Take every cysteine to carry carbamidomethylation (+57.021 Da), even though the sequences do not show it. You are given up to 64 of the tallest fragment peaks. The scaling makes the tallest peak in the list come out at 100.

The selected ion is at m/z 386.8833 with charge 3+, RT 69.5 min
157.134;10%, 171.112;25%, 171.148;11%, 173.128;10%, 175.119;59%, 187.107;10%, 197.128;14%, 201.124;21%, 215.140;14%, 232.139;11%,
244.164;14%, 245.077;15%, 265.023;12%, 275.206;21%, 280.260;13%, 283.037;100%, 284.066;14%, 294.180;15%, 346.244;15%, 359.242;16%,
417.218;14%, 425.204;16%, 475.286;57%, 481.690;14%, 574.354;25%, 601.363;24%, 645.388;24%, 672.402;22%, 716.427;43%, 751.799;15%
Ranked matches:
  EDVVAAVEAKK (confidence 99%)
Precursor mass error: -1.0 ppm
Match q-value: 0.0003
From protein: Dihydrolipoyllysine-residue succinyltransferase component of 2-oxoglutarate dehydrogenase complex (sucB, Q9I3D2)
Position in protein: 143-153
Organism: Pseudomonas aeruginosa
Residues the ladder does not order: E1-D2
Fragment matches:
157.134;10% ?, 171.112;25% ?, 171.148;11% ?, 173.128;10% ?, 175.119;59% ?, 187.107;10% ?, 197.128;14% ?, 201.124;21% ?, 215.140;14% ?, 232.139;11% ?,
244.164;14% ?, 245.077;15% b(2), 265.023;12% ?, 275.206;21% y(2), 280.260;13% ?, 283.037;100% ?, 284.066;14% ?, 294.180;15% ?, 346.244;15% y(3), 359.242;16% ?,
417.218;14% ?, 425.204;16% b(4)-H2O, 475.286;57% y(4), 481.690;14% ?, 574.354;25% y(5), 601.363;24% ?, 645.388;24% y(6), 672.402;22% ?, 716.427;43% y(7), 751.799;15% ?

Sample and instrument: The sample is from Pseudomonas aeruginosa PAO1. Recorded for this sample: material: cells; medium: M9 minimal medium; time: 16 h (mid-log phase). The protein sample was treated with trypsin for digestion. The instrument was Q Exactive.